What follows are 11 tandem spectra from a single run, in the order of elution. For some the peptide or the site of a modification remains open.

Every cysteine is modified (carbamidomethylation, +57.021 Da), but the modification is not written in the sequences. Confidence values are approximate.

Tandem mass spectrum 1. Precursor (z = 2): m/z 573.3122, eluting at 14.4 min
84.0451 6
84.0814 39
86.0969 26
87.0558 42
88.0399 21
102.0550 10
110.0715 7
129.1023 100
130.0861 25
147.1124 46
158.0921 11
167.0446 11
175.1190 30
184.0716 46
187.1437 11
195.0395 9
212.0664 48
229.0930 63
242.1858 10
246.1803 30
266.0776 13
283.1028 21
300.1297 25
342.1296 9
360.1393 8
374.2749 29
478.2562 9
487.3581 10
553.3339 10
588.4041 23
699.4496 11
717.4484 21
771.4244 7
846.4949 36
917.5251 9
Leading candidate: NNAEETVK[+14.0157]VK, 40% / NNAEE[+14.0157]TVKVK, 20%
Marked peaks under the best match: {"Imm-E-H2O": 84.0451, "Imm-K-NH3": 84.0814, "a1": 87.0558, "Imm-E": 102.0550, "y1-H2O": 129.1023, "y1-NH3": 130.0861, "y1": 147.1124, "b2-NH3": 212.0664, "b2": 229.0930, "int(VK[+14.0157])": 242.1858, "y2": 246.1803, "b3-NH3": 283.1028, "b3": 300.1297, "int(EET-H2O)": 342.1296, "int(EET)": 360.1393, "y4": 487.3581, "y5": 588.4041, "y6": 717.4484, "y7": 846.4949, "y8": 917.5251}

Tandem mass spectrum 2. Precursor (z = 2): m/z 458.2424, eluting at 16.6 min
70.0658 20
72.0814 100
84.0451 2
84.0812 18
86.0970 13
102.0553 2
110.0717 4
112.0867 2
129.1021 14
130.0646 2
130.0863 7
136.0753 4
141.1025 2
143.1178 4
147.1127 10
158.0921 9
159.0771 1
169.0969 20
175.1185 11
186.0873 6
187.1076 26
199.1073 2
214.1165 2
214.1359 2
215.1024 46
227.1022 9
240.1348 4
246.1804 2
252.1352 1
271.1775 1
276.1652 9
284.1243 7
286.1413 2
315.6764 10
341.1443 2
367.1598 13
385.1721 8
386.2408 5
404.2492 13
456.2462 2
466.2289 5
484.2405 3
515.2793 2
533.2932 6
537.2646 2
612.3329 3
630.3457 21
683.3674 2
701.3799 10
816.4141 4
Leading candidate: VDAPEGTVK, 99%
Chemical formula: C39H66N10O15
Precursor error: -0.7 ppm
Bonds covered: 7 of 8
Marked peaks: {"Imm-P": 70.0658, "Imm-V": 72.0814, "Imm-E-H2O": 84.0451, "Imm-K-NH3": 84.0812, "Imm-E": 102.0553, "y1-H2O": 129.1021, "y1-NH3": 130.0863, "int(AP-CO)": 141.1025, "y1": 147.1127, "int(GT)": 159.0771, "int(AP)": 169.0969, "a2": 187.1076, "int(PE-CO)": 199.1073, "b2": 215.1024, "int(PE)": 227.1022, "y2": 246.1804, "int(DAP)": 284.1243, "b3": 286.1413, "y6++": 315.6764, "int(PEGT)": 385.1721, "y4-H2O": 386.2408, "y4": 404.2492, "int(PEGTV)": 484.2405, "y5-H2O": 515.2793, "y5": 533.2932, "y6-H2O": 612.3329, "y6": 630.3457, "y7-H2O": 683.3674, "y7": 701.3799, "y8": 816.4141}

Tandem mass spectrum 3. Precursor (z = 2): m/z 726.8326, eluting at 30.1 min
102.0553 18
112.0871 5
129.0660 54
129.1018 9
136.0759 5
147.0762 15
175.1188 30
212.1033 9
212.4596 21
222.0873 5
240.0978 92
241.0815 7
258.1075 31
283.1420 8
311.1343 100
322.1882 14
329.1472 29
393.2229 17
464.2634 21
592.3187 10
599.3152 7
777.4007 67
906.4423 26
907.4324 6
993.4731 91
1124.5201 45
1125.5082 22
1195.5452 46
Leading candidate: none found

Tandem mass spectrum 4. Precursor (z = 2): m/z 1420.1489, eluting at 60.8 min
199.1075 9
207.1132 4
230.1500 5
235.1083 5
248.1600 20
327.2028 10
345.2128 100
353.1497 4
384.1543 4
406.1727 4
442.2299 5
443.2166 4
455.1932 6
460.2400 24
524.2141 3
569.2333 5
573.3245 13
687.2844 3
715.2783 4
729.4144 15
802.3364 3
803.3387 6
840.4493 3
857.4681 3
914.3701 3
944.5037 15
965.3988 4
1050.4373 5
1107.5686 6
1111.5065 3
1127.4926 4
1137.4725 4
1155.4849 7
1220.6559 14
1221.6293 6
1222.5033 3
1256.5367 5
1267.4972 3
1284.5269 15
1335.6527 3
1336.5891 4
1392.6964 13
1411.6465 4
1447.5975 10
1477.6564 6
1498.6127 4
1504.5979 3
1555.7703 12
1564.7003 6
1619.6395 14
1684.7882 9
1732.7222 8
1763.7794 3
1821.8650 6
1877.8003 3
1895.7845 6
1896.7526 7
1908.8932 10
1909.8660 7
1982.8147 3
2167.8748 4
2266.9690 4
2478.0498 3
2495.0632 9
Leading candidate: unidentified

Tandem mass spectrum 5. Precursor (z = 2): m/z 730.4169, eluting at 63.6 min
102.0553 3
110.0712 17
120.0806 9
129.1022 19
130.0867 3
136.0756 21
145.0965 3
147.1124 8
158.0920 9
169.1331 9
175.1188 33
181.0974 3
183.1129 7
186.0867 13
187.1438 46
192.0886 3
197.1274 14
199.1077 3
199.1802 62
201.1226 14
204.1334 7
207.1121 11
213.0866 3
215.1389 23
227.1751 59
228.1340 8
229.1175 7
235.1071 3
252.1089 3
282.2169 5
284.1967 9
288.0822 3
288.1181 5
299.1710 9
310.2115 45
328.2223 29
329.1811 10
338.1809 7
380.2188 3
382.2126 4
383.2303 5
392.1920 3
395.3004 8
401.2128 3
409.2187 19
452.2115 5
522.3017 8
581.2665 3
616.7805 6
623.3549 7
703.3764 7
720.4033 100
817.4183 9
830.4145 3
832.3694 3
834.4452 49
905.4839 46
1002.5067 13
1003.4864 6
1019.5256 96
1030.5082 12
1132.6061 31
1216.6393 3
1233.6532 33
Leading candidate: no confident match

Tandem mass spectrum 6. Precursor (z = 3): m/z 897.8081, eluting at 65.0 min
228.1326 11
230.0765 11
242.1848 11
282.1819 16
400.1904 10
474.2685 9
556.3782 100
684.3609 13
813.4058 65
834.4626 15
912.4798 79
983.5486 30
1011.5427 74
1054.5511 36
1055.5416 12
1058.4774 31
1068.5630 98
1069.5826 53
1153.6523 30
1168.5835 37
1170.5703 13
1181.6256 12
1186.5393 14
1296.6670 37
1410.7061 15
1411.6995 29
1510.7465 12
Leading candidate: no peptide assigned

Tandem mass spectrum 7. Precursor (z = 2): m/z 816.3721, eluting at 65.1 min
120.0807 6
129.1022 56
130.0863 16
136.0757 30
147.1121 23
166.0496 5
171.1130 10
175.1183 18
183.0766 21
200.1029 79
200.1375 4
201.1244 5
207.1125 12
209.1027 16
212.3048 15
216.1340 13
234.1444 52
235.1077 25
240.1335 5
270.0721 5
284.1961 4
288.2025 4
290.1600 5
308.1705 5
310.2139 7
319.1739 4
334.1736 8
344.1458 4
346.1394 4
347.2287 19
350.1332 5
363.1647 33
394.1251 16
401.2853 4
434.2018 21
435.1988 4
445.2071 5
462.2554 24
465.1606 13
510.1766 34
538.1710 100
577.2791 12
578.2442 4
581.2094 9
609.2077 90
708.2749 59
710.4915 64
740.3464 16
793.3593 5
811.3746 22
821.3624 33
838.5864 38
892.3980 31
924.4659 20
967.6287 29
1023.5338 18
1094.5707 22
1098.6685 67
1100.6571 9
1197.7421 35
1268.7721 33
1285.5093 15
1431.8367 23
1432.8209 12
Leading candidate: DN[-17.0265]GMHAVIAYDDLSK, 70%
Marked peaks: {"y1-H2O": 129.1022, "y1-NH3": 130.0863, "Imm-Y": 136.0757, "y1": 147.1121, "int(AV)": 171.1130, "int(LS)": 201.1244, "int(AY-CO)": 207.1125, "int(HA)": 209.1027, "y2-H2O": 216.1340, "y2": 234.1444, "int(AY)": 235.1077, "b3": 270.0721, "int(AVI)": 284.1961, "int(HAV)": 308.1705, "int(DDL)": 344.1458, "y3": 347.2287, "int(AYD)": 350.1332, "int(YDD)": 394.1251, "y4": 462.2554, "int(AYDD)": 465.1606, "a5": 510.1766, "b5": 538.1710, "y5": 577.2791, "a6": 581.2094, "b6": 609.2077, "b7": 708.2749, "y6": 740.3464, "a8": 793.3593, "y7": 811.3746, "b8": 821.3624, "b9": 892.3980, "y8": 924.4659, "y9": 1023.5338, "y10": 1094.5707, "b12": 1285.5093}

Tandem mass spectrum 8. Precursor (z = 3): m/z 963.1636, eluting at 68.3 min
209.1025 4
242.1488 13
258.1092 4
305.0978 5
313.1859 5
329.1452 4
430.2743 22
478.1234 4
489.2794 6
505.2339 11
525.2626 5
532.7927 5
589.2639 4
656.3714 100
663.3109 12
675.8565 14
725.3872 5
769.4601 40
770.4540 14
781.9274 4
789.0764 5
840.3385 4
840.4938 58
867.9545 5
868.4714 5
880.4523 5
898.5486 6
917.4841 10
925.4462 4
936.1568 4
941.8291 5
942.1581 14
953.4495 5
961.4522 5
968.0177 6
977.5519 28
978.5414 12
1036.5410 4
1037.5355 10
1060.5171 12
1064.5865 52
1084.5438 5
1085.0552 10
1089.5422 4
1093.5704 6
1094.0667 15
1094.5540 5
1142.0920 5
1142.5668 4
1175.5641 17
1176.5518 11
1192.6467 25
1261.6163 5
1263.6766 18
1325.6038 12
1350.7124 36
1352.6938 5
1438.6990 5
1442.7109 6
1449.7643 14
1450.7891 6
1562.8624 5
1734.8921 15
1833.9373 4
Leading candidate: no reliable match

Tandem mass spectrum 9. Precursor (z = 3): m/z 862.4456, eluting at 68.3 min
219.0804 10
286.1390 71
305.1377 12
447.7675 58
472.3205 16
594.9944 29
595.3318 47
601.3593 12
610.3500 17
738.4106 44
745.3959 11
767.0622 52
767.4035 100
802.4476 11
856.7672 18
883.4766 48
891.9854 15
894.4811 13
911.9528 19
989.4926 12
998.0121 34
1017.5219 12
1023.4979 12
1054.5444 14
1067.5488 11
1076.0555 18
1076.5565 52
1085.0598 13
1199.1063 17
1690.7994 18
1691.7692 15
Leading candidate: GLDMGVNDYLMRPIDRHELLAR with an M+1 precursor, 80% / GLDMGVN[+0.9840]DYLMRPIDRHELLAR, 5%
Marked peaks under the best match: {"b3": 286.1390, "y7++": 447.7675, "y4": 472.3205, "y5": 601.3593, "y10++": 610.3500, "y12-NH3++": 745.3959, "y19+++": 767.0622, "y19+++ 13C": 767.4035, "y14-NH3++": 883.4766, "y14++": 891.9854, "y16-NH3++": 998.0121, "y18-NH3++": 1076.0555, "y18-NH3++ 13C": 1076.5565, "y20-NH3++": 1199.1063, "b15": 1690.7994}

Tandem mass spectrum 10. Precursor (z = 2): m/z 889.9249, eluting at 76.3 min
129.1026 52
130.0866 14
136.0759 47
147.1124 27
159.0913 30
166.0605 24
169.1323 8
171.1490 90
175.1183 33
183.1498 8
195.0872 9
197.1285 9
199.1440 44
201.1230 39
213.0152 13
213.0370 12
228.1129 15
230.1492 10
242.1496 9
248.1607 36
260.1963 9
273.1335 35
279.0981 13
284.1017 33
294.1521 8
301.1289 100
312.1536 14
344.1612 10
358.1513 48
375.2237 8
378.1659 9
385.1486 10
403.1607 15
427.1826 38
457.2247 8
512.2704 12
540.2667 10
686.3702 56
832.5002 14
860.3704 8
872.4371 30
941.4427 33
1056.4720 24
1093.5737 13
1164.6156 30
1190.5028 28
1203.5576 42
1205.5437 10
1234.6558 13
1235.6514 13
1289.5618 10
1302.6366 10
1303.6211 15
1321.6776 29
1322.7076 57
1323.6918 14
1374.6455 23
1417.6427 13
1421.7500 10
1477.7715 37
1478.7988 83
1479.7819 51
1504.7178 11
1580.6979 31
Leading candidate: VVYDVFDSNEVLETK and a sodium ion in place of a proton (+21.982 Da), position not fixed by the fragments, 90%
Marked peaks: {"y1-H2O": 129.1026, "y1-NH3": 130.0866, "Imm-Y": 136.0759, "y1": 147.1124, "a2": 171.1490, "b2": 199.1440, "y2-H2O": 230.1492, "y2": 248.1607, "int(VYD)": 378.1659, "y8": 941.4427, "y9": 1056.4720, "b10": 1190.5028, "y10": 1203.5576, "b11": 1289.5618, "y11": 1302.6366, "y12": 1417.6427, "y13": 1580.6979}

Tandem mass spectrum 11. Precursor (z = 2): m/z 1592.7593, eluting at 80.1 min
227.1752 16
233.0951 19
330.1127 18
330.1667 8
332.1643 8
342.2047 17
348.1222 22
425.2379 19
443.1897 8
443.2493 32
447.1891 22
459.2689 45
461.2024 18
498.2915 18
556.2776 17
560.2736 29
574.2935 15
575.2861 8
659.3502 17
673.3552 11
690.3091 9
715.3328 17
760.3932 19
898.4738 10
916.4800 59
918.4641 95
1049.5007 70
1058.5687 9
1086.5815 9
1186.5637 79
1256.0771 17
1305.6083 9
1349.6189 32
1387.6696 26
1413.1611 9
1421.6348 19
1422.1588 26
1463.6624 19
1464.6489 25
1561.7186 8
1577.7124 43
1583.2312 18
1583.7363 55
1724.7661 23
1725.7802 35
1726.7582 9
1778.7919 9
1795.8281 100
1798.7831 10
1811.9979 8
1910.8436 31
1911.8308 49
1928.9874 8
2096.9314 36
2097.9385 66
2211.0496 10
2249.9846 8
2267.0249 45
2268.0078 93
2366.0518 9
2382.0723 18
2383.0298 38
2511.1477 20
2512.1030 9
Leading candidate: LIDTMVKDGLWDAFNNYHMGTTAENVAR with an M+2 precursor, 98%
Chemical formula: C139H212N38O44S2
Bonds covered: 20 of 27
Marked peaks: {"b2": 227.1752, "int(TM)": 233.0951, "int(DTM-H2O)": 330.1127, "int(IDT)": 330.1667, "int(TMV)": 332.1643, "b3": 342.2047, "int(DTM)": 348.1222, "b4-H2O": 425.2379, "b4": 443.2493, "int(DTMV)": 447.1891, "y4": 459.2689, "int(IDTM)": 461.2024, "b5-H2O": 556.2776, "b5": 574.2935, "y6": 659.3502, "b6": 673.3552, "y7": 760.3932, "b8-H2O": 898.4738, "b8": 916.4800, "y9": 918.4641, "y10": 1049.5007, "b10": 1086.5815, "y11": 1186.5637, "y12": 1349.6189, "b12": 1387.6696, "y13": 1463.6624, "y14": 1577.7124, "precursor-NH3++": 1583.2312, "precursor-NH3++ 13C": 1583.7363, "y15": 1724.7661, "y15 13C": 1725.7802, "y16-NH3": 1778.7919, "y16": 1795.8281, "y17": 1910.8436, "y17 13C": 1911.8308, "y18": 2096.9314, "y18 13C": 2097.9385, "y20-NH3": 2249.9846, "y20": 2267.0249, "y21": 2382.0723}

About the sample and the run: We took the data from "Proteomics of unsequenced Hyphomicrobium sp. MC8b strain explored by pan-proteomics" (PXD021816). Organism(s): Hyphomicrobium sp. MC8b. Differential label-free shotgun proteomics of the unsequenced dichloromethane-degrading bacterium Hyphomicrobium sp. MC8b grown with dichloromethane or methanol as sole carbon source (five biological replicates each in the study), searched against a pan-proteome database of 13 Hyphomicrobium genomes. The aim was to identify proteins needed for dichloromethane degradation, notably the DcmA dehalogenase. Conditions of this sample: strain: MC8b; material: cells; medium: mineral minimal medium; time: exponential phase; genome: PRJEB40967. The digesting enzyme was trypsin. Spectra were acquired on Q Exactive HF.